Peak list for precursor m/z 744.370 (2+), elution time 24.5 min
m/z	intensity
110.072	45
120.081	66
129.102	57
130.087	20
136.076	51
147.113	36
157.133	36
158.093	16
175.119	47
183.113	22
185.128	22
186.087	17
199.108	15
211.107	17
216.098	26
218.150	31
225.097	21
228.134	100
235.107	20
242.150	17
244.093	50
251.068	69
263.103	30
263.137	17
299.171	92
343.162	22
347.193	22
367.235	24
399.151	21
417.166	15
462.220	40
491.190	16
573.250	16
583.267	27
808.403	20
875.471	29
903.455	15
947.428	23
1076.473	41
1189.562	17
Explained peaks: 228.134 -> b2; 299.171 -> b3; 129.102 -> y1-H2O; 1076.473 -> y9; 462.220 -> y4; 147.113 -> y1; 218.150 -> y2; 947.428 -> y8; 347.193 -> y3; 130.087 -> y1-NH3; 211.107 -> b2-NH3; 1189.562 -> y10; 573.250 -> y5-NH3
Rank 1: INALEDELQN[+0.9840]EAK
Estimated probability: 99%
Modifications: deamidation on N10
Intensity explained: 40%
Bond coverage: 8 of 12
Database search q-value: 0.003
Stretches of unproven order: I1-N2, D6-Q9

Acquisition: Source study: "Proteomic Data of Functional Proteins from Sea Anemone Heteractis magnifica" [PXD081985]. Proteins of the sea anemone Heteractis magnifica tentacle and column were profiled by integrating transcriptome and shotgun proteomics to catalogue venom and functional protein families. This deposit holds tissue proteome runs; the tissues were compared descriptively. Sample details: organism: Heteractis magnifica; material: tentacle tissue. The protein sample was treated with trypsin for digestion. Instrument: Q Exactive; fragmentation: HCD.